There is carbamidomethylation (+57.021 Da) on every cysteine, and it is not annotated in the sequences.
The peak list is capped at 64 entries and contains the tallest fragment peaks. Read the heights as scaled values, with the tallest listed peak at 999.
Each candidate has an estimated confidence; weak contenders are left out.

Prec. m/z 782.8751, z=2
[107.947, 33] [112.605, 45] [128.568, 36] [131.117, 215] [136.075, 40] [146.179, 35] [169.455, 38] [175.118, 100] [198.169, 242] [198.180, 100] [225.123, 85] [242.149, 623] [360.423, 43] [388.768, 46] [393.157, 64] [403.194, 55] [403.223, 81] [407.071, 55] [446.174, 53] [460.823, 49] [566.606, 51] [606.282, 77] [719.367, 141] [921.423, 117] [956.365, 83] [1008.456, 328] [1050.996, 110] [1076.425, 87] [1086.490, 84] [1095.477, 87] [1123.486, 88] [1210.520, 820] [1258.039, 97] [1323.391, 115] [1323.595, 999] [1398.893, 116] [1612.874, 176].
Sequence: LQISDSSDIENSTR
Confidence in the match: firm, 99%
Molecular formula: C62H105N19O28
Theoretical neutral mass: 1563.7376 Da
Precursor mass error: -1.3 ppm
Bonds covered: 8 of 13
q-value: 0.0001
Protein's organism: Schistosoma mansoni
Stretches of unproven order: L1-Q2, S7-D8, E10-T13
Annotation:
[107.947, 33](?) [112.605, 45](?) [128.568, 36](?) [131.117, 215](?) [136.075, 40](?) [146.179, 35](?) [169.455, 38](?) [175.118, 100](y1+) [198.169, 242](?) [198.180, 100](?) [225.123, 85](b2-NH3+) [242.149, 623](b2+) [360.423, 43](?) [388.768, 46](?) [393.157, 64](?) [403.194, 55](?) [403.223, 81](?) [407.071, 55](?) [446.174, 53](?) [460.823, 49](?) [566.606, 51](?) [606.282, 77](y5+) [719.367, 141](y6+) [921.423, 117](y8+) [956.365, 83](?) [1008.456, 328](y9+) [1050.996, 110](?) [1076.425, 87](?) [1086.490, 84](?) [1095.477, 87](?) [1123.486, 88](y10+) [1210.520, 820](y11+) [1258.039, 97](?) [1323.391, 115](?) [1323.595, 999](y12+) [1398.893, 116](?) [1612.874, 176](?).

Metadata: Species sampled: Schistosoma mansoni. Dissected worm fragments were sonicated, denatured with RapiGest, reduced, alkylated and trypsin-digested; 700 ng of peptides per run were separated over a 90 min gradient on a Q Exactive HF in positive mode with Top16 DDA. Recorded for this sample: material: esophageal fragment of adult worm; time: adult, 45 days after mouse infection. The proteins were cleaved with trypsin. The measurements were made on Q Exactive HF.